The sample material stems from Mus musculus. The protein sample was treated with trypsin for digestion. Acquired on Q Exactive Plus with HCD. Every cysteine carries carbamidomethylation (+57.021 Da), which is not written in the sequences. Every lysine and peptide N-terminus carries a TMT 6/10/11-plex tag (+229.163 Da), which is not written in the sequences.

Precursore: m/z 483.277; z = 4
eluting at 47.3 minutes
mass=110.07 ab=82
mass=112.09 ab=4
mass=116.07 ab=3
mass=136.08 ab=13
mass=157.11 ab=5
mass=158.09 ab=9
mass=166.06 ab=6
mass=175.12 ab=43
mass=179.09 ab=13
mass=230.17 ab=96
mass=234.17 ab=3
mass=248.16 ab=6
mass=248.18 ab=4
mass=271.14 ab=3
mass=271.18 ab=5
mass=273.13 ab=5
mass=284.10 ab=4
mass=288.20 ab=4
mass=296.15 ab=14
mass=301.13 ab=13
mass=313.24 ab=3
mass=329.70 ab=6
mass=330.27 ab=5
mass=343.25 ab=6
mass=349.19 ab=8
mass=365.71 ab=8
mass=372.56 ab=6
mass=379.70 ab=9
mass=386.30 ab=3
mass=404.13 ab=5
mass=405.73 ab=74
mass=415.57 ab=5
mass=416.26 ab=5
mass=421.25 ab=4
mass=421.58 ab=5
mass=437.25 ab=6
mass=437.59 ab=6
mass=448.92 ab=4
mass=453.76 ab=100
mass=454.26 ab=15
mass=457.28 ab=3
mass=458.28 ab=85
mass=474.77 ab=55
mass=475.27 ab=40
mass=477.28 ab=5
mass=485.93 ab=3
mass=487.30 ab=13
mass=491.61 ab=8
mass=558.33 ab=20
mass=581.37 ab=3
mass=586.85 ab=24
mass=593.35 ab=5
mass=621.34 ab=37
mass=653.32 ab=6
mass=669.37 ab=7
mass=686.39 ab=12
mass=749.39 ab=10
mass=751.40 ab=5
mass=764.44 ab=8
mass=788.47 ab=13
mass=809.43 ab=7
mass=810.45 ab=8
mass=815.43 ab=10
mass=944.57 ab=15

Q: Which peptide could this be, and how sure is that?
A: LDYHKEQAAQLR (prob. 99%)

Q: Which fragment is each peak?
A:
Imm-H	110.07
Imm-R-17	112.09
Imm-Y	136.08
y1-18	157.11
y1-17	158.09
y1	175.12
whole tag	230.17
internal-QAA	271.14
y2-17	271.18
internal-YH-28	273.13
y2	288.20
internal-YH	301.13
b1	343.25
b5(3+)	372.56
b4(2+)	379.70
b6(3+)	415.57
y3	416.26
y9(3+)	437.25
y9(3+) 13C	437.59
b2	458.28
y4	487.30
y10(3+)	491.61
y5	558.33
y8(2+)	586.85
a3	593.35
b3	621.34
y6-17	669.37
y6	686.39
y7	815.43

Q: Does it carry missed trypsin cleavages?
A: Yes: after K5 (1 in all).